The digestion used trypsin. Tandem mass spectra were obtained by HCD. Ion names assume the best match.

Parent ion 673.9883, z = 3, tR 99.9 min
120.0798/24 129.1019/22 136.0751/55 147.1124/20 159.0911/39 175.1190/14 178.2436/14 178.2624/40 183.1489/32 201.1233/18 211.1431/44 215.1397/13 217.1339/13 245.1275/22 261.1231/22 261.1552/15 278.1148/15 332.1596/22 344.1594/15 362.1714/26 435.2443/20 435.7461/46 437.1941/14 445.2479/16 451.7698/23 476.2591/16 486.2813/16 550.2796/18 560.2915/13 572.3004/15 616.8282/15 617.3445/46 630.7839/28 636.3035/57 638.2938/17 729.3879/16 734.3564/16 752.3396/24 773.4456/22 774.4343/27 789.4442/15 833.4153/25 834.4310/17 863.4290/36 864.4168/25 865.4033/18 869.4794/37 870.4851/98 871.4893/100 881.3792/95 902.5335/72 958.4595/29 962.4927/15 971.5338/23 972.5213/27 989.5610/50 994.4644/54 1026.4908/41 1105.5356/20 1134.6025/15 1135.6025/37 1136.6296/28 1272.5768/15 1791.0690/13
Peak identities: 147.1124 -> y1 +K, 261.1552 -> y2 +N, 636.3035 -> y5 +VM[+15.9949]E, 863.4290 -> y7 +NI, 1026.4908 -> y8 +Y, 437.1941 -> b4, 550.2796 -> b5 +I, 752.3396 -> b7 +SD, 881.3792 -> b8 +E, 994.4644 -> b9 +I, 129.1019 -> y1-H2O, 572.3004 -> y5-CH4SO, 962.4927 -> y8-CH4SO, 136.0751 -> immonium Y
Candidates:
1) HAPMISDEIYNIVM[+15.9949]ENK | 99%
Modified residues: oxidation on M14
Chemical formula: C87H138N22O29S2
Theoretical neutral mass: 2018.9441 Da
Explained intensity: 26%
Backbone bonds with an ion: 9 of 16
Measured neutral mass: 2018.943 Da